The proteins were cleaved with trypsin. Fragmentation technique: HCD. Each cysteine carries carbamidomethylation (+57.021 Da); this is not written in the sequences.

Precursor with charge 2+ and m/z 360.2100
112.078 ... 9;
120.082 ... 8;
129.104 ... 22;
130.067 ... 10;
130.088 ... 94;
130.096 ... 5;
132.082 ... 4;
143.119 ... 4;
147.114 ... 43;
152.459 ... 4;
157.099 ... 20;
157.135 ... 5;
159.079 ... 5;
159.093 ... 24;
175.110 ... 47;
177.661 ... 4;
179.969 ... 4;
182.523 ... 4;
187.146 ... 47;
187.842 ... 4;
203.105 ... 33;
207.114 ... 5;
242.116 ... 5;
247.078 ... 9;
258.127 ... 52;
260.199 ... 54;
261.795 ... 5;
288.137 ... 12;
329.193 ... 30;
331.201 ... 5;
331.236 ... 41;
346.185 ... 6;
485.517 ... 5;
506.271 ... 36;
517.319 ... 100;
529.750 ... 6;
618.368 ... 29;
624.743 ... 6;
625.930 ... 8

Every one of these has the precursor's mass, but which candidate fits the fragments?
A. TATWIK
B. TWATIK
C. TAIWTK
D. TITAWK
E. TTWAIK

Answer: E

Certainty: secure
Assigned peaks: 129.10 is y1-H2O, 130.09 is y1-NH3, 147.11 is y1, 159.09 is immonium W, 175.11 is a2, 203.11 is b2, 258.13 is internal WA, 260.20 is y2, 288.14 is internal TW, 331.24 is y3, 517.32 is y4, 618.37 is y5